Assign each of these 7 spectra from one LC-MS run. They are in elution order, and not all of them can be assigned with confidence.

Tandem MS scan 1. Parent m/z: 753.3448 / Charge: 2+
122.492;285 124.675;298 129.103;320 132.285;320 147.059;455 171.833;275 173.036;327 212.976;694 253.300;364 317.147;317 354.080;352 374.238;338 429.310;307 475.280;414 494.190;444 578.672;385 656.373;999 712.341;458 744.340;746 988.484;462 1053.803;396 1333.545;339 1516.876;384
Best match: QTGGC[Propionamide]GGM[Oxidation]APANVQK
ID confidence: 60%
Marked peaks:
ion	m/z
y(3)	374.238
y(6)	656.373
y(10)	988.484
y(1)-H2O	129.103
precursor-H2O²⁺	744.340

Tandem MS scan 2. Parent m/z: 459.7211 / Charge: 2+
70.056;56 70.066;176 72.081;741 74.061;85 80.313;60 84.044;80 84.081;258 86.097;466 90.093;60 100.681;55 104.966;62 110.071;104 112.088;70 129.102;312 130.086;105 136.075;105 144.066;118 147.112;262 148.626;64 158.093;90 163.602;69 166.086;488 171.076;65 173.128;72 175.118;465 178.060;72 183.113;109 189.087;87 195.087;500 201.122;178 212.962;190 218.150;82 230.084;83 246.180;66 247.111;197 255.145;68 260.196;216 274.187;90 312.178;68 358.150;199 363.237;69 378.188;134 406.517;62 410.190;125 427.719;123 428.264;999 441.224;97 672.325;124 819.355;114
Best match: VM[Oxidation]EDPGVR
ID confidence: 99%
Precursor error: -0.0 ppm
Cleavages seen: 5 of 7
Marked peaks:
ion	m/z
y(1)	175.118
y(2)	274.187
y(4)	428.264
y(6)	672.325
y(7)	819.355
y(7)²⁺	410.190
b(2)	247.111
y(1)-NH3	158.093
y(7)-CH4SO²⁺	378.188
b(2)-CH4SO	183.113
b(3)-H2O	358.150
precursor-CH4SO²⁺	427.719
imm(P)	70.066
imm(V)	72.081
imm(E-H2O)	84.044
imm(R-NH3)	112.088

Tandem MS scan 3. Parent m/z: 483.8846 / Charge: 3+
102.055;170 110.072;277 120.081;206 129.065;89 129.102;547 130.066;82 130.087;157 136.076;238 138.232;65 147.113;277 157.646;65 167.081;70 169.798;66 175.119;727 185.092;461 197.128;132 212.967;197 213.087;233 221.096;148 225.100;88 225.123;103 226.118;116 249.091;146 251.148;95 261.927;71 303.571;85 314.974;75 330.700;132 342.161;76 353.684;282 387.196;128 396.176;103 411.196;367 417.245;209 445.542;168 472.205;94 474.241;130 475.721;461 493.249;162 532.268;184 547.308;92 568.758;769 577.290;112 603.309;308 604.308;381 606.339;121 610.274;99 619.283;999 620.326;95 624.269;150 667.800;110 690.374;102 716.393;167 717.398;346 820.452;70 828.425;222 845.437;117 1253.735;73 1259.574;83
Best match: DPTWEDRYPDR
ID confidence: 99%
Precursor error: -0.1 ppm
Cleavages seen: 8 of 10
Marked peaks:
ion	m/z
y(1)	175.119
y(3)	387.196
y(5)²⁺	353.684
y(6)²⁺	411.196
y(7)²⁺	475.721
y(8)²⁺	568.758
y(9)²⁺	619.283
y(10)²⁺	667.800
y(10)³⁺	445.542
b(2)	213.087
y(9)-H2O²⁺	610.274
a(2)	185.092
imm(E)	102.055
imm(Y)	136.076
Apparently also in the isolation window: IHNQIPQITSDGK (3+, m/z 484.26): y(1) 147.113, b(2) 251.148, b(4) 493.249, b(5) 606.339, y(6) 620.326, y(8) 845.437

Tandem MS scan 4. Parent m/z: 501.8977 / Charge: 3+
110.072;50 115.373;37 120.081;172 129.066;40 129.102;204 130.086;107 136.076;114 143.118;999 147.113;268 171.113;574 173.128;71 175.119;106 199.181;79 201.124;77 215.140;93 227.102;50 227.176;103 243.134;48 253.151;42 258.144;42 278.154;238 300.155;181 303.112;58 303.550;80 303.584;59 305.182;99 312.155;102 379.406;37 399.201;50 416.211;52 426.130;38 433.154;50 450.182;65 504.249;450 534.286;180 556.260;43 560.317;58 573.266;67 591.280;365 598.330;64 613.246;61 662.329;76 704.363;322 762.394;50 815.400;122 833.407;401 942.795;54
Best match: QC[Propionamide]FYEDITQGTK
ID confidence: 99%
Precursor error: +0.1 ppm
Cleavages seen: 7 of 11
Marked peaks:
ion	m/z
y(1)	147.113
y(3)	305.182
y(5)	534.286
y(7)	762.394
b(2)	303.112
b(3)	450.182
b(4)	613.246
y(1)-H2O	129.102
y(1)-NH3	130.086
y(4)-NH3	416.211
b(3)-NH3	433.154
imm(F)	120.081
imm(Y)	136.076

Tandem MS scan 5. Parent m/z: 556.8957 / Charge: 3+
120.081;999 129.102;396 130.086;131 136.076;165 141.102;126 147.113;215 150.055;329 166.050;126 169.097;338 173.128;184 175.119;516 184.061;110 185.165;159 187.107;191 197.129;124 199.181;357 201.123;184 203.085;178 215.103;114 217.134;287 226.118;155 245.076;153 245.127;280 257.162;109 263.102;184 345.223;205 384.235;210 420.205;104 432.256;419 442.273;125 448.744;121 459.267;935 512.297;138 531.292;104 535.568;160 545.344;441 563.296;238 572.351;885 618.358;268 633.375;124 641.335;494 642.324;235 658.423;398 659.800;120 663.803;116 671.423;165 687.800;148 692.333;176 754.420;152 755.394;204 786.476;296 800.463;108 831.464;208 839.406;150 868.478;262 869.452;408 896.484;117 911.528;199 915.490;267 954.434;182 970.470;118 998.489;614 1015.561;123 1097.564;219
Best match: M[Oxidation]M[Oxidation]GSEFDFEEMKR
ID confidence: 99%
Precursor error: +1.4 ppm
Cleavages seen: 6 of 12
Marked peaks:
ion	m/z
y(1)	175.119
y(4)	563.296
y(5)	692.333
y(6)	839.406
y(6)²⁺	420.205
y(7)	954.434
y(11)²⁺	687.800
imm(F)	120.081
Apparently also in the isolation window: RVQQEIDEVIGQVR (3+, m/z 556.97): b(3) 384.235, y(4) 459.267, y(5) 572.351, b(5) 641.335, y(6) 671.423, b(6) 754.420, y(7) 800.463, b(7) 869.452, y(8) 915.490, b(8) 998.489

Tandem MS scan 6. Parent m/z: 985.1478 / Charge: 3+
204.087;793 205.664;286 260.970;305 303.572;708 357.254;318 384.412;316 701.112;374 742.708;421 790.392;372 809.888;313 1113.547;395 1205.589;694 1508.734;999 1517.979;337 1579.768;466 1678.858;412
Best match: VVETDPSPYC[Propionamide]IVAPDTVIHC[Propionamide]EGEPIK
ID confidence: 60%
Marked peaks:
ion	m/z
y(13)	1508.734
y(14)	1579.768
y(14)²⁺	790.392
y(15)	1678.858
y(19)²⁺	1113.547
y(21)²⁺	1205.589

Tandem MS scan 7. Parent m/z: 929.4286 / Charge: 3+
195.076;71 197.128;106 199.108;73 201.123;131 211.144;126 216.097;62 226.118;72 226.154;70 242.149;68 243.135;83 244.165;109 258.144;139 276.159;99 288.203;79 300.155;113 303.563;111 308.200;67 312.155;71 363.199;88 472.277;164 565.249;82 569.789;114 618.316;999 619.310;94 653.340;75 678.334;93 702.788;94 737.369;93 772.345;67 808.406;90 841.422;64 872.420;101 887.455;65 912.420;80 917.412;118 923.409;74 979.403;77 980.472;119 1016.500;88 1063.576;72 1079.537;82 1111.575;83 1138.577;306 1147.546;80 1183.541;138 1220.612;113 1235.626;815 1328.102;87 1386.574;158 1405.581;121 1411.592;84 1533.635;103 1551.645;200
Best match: DSNQFHATC[Propionamide]LDTFPPISYLSDTSR
ID confidence: 90%
Precursor error: -0.5 ppm
Cleavages seen: 6 of 23
Marked peaks:
ion	m/z
y(3)	363.199
y(5)	565.249
y(6)	678.334
y(10)	1138.577
y(10)²⁺	569.789
y(11)	1235.626
y(11)²⁺	618.316
b(12)²⁺	702.788
b(13)	1551.645
b(12)-H2O	1386.574
b(13)-H2O	1533.635
precursor-H2O³⁺	923.409
IS internal	201.123
PI internal	211.144

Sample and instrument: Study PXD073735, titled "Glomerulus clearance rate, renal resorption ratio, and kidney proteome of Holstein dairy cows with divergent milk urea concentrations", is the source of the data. Sampled organism(s): Bos taurus. Recorded for this sample: strain: German Holstein; material: kidney cortex and medulla; medium: total mixed ration, 15% crude protein. The protein sample was treated with trypsin for digestion. Spectra from Q Exactive HF.